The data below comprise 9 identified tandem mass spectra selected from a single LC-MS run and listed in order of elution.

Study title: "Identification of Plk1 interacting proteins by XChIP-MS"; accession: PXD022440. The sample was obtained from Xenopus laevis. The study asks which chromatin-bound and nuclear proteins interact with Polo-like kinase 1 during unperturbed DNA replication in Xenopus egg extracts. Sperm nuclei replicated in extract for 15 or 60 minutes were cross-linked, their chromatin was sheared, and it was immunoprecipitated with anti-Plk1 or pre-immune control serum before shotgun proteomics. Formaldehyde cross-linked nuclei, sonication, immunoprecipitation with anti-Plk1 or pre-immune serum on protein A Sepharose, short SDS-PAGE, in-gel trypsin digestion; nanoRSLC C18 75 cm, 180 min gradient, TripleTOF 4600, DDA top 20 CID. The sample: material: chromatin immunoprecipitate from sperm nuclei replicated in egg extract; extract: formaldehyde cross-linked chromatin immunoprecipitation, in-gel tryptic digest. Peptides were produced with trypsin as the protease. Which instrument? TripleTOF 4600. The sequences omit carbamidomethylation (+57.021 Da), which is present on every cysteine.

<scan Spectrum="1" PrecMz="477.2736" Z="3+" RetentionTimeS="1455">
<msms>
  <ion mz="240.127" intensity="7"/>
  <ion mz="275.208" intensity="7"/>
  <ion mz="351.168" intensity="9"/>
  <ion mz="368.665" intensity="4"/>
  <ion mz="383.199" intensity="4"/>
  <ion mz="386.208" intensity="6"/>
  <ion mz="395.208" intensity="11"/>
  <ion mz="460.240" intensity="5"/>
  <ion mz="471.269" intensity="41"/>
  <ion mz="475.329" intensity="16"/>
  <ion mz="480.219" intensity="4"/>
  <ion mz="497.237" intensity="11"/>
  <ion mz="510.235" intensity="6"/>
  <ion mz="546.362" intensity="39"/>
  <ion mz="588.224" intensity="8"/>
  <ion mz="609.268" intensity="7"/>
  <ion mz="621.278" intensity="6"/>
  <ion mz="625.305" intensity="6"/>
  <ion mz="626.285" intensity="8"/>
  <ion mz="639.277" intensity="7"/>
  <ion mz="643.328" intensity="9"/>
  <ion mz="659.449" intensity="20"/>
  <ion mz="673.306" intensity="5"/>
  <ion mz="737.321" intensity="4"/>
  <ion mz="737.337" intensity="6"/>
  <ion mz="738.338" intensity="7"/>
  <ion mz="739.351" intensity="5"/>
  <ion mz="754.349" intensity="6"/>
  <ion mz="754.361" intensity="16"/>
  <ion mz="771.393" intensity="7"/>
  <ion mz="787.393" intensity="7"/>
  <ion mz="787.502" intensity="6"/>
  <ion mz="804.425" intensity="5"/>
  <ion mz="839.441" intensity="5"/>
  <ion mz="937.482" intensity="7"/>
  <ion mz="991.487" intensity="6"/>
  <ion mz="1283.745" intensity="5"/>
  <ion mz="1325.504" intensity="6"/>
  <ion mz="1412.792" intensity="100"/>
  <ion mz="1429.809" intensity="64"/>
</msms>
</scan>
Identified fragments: y2 = 275.21 | y4 = 475.33 | y5 = 546.36 | y6 = 659.45 | y7 = 787.50 | b3 = 386.21 | y11-H2O = 1283.75 | b4-NH3 = 497.24 | b5-H2O = 625.31 | b5-NH3 = 626.29 | b6-NH3 = 754.35 | b8-H2O = 937.48 | precursor-H2O 3+ = 471.27 | precursor = 1429.81
What it could be:
1. QKEQEQIASLKK [99%]
Precursor mass error: +3.7 ppm
Explained intensity: 48%

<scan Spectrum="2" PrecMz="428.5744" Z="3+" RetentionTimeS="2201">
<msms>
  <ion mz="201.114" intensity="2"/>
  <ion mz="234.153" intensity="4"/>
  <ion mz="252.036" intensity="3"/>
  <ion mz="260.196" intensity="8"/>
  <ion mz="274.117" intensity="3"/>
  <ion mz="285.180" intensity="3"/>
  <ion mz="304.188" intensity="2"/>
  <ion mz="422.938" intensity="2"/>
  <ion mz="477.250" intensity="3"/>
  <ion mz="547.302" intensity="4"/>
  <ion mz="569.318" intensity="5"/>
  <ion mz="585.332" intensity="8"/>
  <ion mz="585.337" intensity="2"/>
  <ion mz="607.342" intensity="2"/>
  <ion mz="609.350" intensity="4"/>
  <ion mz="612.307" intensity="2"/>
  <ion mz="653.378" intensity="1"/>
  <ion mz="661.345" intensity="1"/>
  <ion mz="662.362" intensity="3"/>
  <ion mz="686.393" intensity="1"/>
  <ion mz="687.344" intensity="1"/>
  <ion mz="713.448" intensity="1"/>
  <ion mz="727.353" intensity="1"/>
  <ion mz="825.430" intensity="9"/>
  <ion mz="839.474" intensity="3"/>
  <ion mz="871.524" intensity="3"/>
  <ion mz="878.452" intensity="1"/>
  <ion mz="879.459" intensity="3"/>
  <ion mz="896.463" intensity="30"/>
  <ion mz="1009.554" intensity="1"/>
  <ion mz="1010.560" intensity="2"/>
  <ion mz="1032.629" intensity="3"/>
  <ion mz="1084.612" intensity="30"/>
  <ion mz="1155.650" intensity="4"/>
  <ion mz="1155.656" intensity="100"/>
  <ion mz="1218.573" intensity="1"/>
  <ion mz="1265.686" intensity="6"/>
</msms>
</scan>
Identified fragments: y2 = 260.20 | y5 = 547.30 | y6 = 661.35 | y10 = 1084.61 | y11 = 1155.65 | y9-NH3 = 1010.56 | y11-H2O 2+ = 569.32
What it could be:
1. GAAGRPLNATDLK [90%]
Precursor mass error: +1.6 ppm
Explained intensity: 20%

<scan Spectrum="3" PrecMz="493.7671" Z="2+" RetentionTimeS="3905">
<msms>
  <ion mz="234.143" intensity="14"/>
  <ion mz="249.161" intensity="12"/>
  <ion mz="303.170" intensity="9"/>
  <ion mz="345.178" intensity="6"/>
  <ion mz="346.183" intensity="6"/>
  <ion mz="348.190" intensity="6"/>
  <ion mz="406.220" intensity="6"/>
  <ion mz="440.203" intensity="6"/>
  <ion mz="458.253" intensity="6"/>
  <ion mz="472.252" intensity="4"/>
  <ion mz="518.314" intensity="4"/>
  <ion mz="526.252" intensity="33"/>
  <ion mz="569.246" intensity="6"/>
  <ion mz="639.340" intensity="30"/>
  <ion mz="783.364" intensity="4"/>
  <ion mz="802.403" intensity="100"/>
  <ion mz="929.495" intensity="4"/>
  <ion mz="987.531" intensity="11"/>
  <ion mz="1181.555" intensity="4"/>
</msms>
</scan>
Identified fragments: y2 = 234.14 | y4 = 526.25 | y5 = 639.34 | y6 = 802.40 | y7 2+ = 458.25 | b3 = 348.19 | y3-H2O = 345.18
What it could be:
1. ALYIYESK [99%]
Precursor mass error: +7.7 ppm
Explained intensity: 72%

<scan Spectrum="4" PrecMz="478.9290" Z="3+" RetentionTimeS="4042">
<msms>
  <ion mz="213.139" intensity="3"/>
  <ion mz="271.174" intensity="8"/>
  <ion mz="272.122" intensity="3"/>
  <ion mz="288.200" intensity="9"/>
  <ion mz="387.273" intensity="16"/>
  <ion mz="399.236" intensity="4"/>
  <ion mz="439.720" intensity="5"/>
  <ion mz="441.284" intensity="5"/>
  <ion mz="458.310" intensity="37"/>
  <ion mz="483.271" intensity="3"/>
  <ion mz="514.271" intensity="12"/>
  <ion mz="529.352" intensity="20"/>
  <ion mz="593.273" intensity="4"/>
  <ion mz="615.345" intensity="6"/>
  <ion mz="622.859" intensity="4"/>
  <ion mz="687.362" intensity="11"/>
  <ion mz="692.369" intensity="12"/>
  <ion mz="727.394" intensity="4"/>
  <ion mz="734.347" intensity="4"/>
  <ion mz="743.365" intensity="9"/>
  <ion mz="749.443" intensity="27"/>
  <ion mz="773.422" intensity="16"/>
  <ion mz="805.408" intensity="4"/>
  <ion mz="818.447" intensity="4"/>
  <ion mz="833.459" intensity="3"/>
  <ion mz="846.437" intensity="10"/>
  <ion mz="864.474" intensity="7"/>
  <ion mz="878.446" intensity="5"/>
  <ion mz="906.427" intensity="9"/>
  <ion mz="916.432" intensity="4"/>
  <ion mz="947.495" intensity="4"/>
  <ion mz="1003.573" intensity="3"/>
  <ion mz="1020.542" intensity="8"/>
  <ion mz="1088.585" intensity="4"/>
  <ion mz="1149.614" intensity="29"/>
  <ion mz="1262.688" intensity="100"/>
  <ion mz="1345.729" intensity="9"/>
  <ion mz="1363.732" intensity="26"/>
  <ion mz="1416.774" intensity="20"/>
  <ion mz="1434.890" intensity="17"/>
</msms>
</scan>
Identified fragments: y2 = 288.20 | y3 = 387.27 | y4 = 458.31 | y5 = 529.35 | y7 = 749.44 | y8 = 864.47 | y9 = 1020.54 | y10 = 1149.61 | y11 = 1262.69 | y12 = 1363.73 | b7 = 743.37 | b8 = 906.43 | y2-NH3 = 271.17 | y4-NH3 = 441.28 | y8-H2O = 846.44 | y12-H2O = 1345.73 | internal-IER = 399.24
What it could be:
1. ATIERDGYAAVLR [99%]
Precursor mass error: +1.7 ppm
Explained intensity: 69%

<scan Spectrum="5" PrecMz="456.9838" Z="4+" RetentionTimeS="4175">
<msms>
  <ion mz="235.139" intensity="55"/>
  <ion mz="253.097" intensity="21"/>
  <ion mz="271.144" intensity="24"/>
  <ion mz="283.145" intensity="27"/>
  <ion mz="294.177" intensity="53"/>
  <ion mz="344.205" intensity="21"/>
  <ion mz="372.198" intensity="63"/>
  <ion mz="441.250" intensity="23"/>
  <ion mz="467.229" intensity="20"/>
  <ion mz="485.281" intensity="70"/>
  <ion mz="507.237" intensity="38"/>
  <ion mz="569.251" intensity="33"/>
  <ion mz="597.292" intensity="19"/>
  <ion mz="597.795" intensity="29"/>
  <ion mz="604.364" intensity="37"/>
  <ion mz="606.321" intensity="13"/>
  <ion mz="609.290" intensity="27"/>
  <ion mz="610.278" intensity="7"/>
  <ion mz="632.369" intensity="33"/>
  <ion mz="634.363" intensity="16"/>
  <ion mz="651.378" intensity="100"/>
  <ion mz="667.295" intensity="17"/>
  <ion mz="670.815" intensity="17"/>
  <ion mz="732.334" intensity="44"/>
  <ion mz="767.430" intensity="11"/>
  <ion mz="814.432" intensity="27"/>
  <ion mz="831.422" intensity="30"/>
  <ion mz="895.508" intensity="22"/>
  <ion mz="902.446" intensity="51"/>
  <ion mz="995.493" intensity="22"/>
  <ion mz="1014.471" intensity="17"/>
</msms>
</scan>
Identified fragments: y2 = 294.18 | y6 = 732.33 | y8 = 902.45 | y10 2+ = 597.29 | y11 2+ = 670.82 | b3 = 372.20 | b4 = 485.28 | y9-NH3 2+ = 507.24 | a3 = 344.21
What it could be:
1. RNTIFYQAVGEHDFK [90%]
Precursor mass error: +5.8 ppm
Explained intensity: 38%

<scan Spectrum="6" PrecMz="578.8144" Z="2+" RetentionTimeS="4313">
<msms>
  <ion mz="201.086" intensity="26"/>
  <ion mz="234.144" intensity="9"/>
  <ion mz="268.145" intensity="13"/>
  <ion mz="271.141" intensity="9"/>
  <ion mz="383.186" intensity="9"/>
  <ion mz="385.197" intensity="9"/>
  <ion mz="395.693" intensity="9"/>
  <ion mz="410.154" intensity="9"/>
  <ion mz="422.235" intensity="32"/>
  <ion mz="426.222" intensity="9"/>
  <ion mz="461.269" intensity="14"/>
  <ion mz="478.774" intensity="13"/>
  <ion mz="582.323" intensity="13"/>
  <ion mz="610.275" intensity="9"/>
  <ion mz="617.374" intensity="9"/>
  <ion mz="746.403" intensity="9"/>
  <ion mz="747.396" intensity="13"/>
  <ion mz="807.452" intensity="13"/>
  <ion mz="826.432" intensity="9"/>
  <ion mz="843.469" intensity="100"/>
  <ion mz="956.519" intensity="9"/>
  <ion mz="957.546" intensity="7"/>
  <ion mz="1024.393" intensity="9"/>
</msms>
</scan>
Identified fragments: y2 = 234.14 | y4 = 461.27 | y6 = 617.37 | y7 = 746.40 | y8 = 843.47 | y8 2+ = 422.24 | y9 2+ = 478.77 | b2 = 201.09 | y8-NH3 = 826.43 | internal-GVN = 271.14
What it could be:
1. EALPEGVNISK [99%]
Precursor mass error: +0.6 ppm
Explained intensity: 64%

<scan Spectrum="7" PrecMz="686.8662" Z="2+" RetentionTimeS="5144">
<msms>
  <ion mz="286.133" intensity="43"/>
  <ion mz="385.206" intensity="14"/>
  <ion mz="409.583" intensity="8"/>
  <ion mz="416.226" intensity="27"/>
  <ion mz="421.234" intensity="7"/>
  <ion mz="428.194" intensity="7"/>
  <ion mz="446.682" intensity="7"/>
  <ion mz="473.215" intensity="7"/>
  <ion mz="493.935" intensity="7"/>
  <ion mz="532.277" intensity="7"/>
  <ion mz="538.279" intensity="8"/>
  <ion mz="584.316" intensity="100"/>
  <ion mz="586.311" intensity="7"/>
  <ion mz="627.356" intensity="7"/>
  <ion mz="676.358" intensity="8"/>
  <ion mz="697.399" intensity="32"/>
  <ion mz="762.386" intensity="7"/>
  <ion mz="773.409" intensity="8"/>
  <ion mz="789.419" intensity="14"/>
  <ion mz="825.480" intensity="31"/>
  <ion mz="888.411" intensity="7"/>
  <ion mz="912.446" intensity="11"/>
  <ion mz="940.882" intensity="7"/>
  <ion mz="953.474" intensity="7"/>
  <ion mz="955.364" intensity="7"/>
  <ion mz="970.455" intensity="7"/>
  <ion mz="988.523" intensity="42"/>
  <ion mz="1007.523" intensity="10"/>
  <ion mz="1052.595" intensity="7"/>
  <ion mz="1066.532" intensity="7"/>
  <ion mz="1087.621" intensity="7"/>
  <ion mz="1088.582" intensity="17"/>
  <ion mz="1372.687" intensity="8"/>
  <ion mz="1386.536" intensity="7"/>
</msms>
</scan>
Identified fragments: y4 = 416.23 | y6 = 584.32 | y7 = 697.40 | y9 = 988.52 | b4 = 385.21 | b7 = 789.42
What it could be:
1. GEVVYQLPAPGSR [90%]
Precursor mass error: +2.3 ppm
Explained intensity: 46%

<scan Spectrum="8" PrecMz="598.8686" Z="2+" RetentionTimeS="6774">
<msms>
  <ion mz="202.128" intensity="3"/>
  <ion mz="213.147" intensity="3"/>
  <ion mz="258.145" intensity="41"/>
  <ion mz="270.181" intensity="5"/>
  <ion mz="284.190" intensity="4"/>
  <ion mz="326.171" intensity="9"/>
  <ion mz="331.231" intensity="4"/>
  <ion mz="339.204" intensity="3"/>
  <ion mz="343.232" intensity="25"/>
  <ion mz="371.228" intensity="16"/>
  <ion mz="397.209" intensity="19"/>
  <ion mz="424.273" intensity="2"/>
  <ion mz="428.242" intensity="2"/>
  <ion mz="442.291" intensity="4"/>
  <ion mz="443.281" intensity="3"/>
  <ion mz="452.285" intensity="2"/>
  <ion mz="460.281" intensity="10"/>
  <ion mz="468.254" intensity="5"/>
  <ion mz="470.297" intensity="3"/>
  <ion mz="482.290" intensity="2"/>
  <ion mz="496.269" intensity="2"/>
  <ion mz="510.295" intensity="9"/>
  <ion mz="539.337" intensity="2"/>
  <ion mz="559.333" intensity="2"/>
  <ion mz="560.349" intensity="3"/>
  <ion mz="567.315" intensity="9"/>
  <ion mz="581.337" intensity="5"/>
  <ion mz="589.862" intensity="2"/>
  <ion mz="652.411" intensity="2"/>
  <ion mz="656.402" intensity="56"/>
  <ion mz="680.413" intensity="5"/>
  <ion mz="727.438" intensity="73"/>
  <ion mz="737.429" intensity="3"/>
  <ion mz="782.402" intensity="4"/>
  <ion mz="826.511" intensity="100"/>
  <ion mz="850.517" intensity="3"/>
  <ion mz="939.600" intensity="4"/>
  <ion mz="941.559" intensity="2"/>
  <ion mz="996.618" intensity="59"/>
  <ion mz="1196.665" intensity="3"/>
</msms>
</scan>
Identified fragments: y3 = 331.23 | y4 = 460.28 | y6 = 656.40 | y7 = 727.44 | y8 = 826.51 | y9 = 939.60 | y10 = 996.62 | b3 = 258.15 | b4 = 371.23 | b5 = 470.30 | b5-H2O = 452.29 | precursor-H2O 2+ = 589.86 | internal-GIV = 270.18 | internal-PVE = 326.17 | internal-APVE = 397.21 | internal-PVEAL = 510.30
What it could be:
1. SLGIVAPVEALK [99%]
Precursor mass error: +4.2 ppm
Explained intensity: 81%

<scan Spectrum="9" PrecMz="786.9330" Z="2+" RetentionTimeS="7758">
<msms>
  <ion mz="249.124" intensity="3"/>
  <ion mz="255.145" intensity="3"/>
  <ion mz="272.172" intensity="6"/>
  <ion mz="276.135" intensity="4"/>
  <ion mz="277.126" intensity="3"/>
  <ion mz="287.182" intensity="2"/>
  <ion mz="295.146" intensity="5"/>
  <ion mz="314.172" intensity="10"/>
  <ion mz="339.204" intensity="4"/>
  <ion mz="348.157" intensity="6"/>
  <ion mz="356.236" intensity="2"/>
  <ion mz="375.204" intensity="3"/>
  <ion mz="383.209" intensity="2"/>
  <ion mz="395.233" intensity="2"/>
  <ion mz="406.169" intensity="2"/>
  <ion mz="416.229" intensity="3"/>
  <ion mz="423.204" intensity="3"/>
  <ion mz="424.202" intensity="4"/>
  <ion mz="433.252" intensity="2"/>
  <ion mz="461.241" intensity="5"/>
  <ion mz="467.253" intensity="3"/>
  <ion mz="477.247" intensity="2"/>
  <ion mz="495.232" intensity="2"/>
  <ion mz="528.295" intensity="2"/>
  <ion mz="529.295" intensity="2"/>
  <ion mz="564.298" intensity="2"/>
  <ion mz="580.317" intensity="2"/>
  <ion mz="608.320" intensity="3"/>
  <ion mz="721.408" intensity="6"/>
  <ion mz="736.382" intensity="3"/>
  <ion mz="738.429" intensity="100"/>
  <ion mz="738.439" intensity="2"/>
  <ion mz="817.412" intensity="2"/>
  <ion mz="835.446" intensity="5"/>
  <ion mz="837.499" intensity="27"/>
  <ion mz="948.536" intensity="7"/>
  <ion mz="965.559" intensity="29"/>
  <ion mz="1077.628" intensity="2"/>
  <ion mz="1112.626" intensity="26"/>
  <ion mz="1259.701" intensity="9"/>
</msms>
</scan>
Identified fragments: y2 = 272.17 | y4 = 528.30 | y6 = 738.43 | y7 = 837.50 | y8 = 965.56 | y9 = 1112.63 | y10 = 1259.70 | b3 = 314.17 | b4 = 461.24 | b5 = 608.32 | b7 = 835.45 | y2-NH3 = 255.15 | y3-NH3 = 383.21 | y6-NH3 = 721.41 | y8-NH3 = 948.54 | a5 = 580.32 | internal-FQ = 276.14 | internal-FF = 295.15 | internal-PLQ = 339.20 | internal-AEF = 348.16 | internal-FQV = 375.20 | internal-FFQ = 423.20
What it could be:
1. LAEFFQVPLQQPR [99%]
Precursor mass error: +3.5 ppm
Explained intensity: 85%